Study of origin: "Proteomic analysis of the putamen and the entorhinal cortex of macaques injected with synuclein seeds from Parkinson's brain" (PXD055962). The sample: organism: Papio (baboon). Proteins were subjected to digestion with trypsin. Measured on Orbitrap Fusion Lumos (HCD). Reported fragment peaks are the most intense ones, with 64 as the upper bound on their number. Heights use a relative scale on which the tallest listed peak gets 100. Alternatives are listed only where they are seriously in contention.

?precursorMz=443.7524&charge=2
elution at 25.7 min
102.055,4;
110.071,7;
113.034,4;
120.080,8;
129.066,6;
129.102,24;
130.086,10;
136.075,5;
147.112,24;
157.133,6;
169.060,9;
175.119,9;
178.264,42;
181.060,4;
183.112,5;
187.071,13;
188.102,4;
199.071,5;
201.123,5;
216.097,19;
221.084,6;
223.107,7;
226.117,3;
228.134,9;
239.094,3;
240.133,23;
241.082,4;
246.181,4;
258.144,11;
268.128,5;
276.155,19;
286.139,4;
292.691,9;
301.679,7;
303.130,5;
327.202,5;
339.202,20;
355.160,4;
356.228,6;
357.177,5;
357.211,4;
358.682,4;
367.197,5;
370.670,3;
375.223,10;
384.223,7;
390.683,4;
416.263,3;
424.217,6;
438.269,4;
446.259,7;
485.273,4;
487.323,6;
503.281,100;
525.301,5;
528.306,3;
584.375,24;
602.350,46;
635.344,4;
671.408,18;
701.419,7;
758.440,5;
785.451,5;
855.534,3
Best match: TNSPLQVK (firm)
Elemental formula: C38H67N11O13
Calculated monoisotopic mass: 885.4920 Da
Matched intensity: 31%
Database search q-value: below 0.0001
Observed mass: 885.490 Da
Marked peaks:
129.10 y1-H2O
130.09 y1-NH3
147.11 y1
188.10 a2
199.07 b2-NH3
216.10 b2
246.18 y2
292.69 y5^2
303.13 b3
327.20 y6-H2O^2
339.20 internal PLQ
356.23 y3-H2O
357.21 y3-NH3
384.22 y7-H2O^2
438.27 internal PLQV
487.32 y4
584.38 y5
671.41 y6
785.45 y7
Probable second peptide in the scan: EGVVGAVEK (2+, m/z 444.24): b2 187.07, y2 276.16, b3 286.14, y3 375.22, y4 446.26, y5 503.28, y6 602.35, y7 701.42, y8 758.44